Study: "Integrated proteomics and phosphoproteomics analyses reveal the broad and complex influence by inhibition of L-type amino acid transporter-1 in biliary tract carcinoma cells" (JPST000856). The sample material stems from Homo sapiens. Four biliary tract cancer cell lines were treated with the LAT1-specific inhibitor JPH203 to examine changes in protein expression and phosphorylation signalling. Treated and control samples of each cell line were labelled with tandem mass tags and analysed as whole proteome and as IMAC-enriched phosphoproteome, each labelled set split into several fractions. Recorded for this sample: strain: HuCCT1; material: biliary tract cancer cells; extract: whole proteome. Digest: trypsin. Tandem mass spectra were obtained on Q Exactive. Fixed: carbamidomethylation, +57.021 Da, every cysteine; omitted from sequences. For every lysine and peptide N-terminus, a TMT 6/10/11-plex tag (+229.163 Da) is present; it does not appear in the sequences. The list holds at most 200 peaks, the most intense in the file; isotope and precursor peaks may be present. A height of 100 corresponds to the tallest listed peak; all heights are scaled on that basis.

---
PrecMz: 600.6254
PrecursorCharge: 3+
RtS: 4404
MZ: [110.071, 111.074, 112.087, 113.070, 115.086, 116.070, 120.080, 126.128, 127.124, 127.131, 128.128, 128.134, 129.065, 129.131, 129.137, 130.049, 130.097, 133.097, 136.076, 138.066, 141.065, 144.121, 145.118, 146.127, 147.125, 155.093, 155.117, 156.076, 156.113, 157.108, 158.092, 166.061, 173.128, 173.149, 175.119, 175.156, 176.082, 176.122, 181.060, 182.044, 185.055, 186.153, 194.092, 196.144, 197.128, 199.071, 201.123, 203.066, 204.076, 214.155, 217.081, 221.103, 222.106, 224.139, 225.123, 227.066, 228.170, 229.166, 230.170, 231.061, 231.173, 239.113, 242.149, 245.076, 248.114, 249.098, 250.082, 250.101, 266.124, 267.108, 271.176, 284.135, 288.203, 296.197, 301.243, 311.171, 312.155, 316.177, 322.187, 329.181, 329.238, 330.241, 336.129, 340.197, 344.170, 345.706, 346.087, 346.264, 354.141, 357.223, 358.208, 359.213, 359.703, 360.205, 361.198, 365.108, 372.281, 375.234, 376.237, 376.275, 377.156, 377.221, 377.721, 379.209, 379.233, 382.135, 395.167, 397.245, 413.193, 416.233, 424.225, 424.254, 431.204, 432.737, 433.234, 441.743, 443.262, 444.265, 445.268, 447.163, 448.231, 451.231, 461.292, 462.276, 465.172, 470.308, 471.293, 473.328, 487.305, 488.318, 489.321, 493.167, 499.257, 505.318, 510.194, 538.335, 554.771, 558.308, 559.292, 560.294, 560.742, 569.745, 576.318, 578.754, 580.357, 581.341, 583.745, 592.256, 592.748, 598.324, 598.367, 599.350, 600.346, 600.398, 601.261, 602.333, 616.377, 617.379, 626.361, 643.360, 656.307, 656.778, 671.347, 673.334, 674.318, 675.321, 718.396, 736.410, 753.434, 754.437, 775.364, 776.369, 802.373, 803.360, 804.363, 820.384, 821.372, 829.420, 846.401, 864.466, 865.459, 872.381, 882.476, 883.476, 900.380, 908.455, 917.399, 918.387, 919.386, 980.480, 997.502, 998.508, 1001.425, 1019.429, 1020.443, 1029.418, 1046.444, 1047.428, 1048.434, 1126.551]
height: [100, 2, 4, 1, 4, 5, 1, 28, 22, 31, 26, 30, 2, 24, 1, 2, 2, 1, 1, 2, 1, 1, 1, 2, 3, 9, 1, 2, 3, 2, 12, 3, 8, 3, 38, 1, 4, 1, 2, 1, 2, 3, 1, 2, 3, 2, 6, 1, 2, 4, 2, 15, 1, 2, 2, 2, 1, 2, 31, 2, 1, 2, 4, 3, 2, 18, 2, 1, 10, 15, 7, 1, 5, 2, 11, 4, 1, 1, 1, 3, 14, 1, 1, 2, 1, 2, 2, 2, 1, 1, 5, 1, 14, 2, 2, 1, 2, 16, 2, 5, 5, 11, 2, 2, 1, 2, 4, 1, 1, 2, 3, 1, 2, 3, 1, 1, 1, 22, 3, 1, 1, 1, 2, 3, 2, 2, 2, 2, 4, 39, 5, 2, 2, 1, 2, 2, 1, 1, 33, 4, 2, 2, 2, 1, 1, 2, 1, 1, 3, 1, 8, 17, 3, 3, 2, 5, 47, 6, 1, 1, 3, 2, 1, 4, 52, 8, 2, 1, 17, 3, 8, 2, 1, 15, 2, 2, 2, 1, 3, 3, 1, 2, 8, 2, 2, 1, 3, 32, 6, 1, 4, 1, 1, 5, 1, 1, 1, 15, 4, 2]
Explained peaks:
y1 175.119
y2 288.203
y3 375.234
y4 488.318
y5 616.377
y6 753.434
y6 2+ 377.221
y7 882.476
y7 2+ 441.743
y8 997.502
y8 2+ 499.257
y9 1126.551
b1 329.238
b2 444.265
b3 559.292
b4 674.318
b5 803.360
b6 918.387
b7 1047.428
b8 2+ 592.748
b9 2+ 656.778
y1-H2O 157.108
y1-NH3 158.092
y2-NH3 271.176
y3-H2O 357.223
y3-NH3 358.208
y4-H2O 470.308
y4-NH3 471.293
y5-H2O 598.367
y6-NH3 736.410
y7-H2O 864.466
y7-NH3 865.459
y7-H2O 2+ 432.737
y8-NH3 980.480
y9-H2O 2+ 554.771
b4-H2O 656.307
b6-H2O 900.380
b7-H2O 1029.418
b8-H2O 2+ 583.745
a1 301.243
a5 775.364
a7 1019.429
internal-LS-CO 173.128
internal-LS 201.123
internal-DN[Deamidated]-CO 203.066
internal-QL-CO 214.155
internal-DE-CO 217.081
internal-DE-H2O 227.066
internal-DN[Deamidated] 231.061
internal-EH-CO 239.113
internal-QL 242.149
internal-DE 245.076
internal-EH-H2O 249.098
internal-HQ 266.124
internal-EH 267.108
internal-QLS-H2O 311.171
internal-QLS 329.181
internal-DN[Deamidated]D 346.087
internal-EHQ-H2O 377.156
internal-HQL 379.209
internal-N[Deamidated]EH 382.135
internal-EHQ 395.167
internal-N[Deamidated]EHQ 510.194
H immonium 110.071
R-NH3 immonium 112.087
cleaved tag 230.170
reporter 126.128
reporter 127.124
reporter 127.131
reporter 128.128
reporter 128.134
reporter 129.131
reporter 129.137
H immonium M+1 111.074
y1 M+1 176.122
cleaved tag M+1 231.173
internal-EH-H2O M+1 250.101
b1 M+1 330.241
y3-NH3 M+1 359.213
y3 M+1 376.237
y6 2+ M+1 377.721
b2 M+1 445.268
y4 M+1 489.321
b3 M+1 560.294
y5 M+1 617.379
b4 M+1 675.321
y6 M+1 754.437
a5 M+1 776.369
b5 M+1 804.363
y7 M+1 883.476
b6 M+1 919.386
y8 M+1 998.508
b7 M+1 1048.434
Proposed peptide: VDN[Deamidated]DEN[Deamidated]EHQLSLR, probability 99%
Modified residues: deamidation on N3 and deamidation on N6 | Elemental formula: C71[13C]4H119N20[15N]O30 | Error: +0.4 ppm | Explained intensity: 79% | Backbone bonds with an ion: 12 of 12 | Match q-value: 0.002 | Protein match: Nucleophosmin (NPM1, P06748) | Location: 33-45 | Protein's organism: Homo sapiens | Residues whose order the peaks leave open: none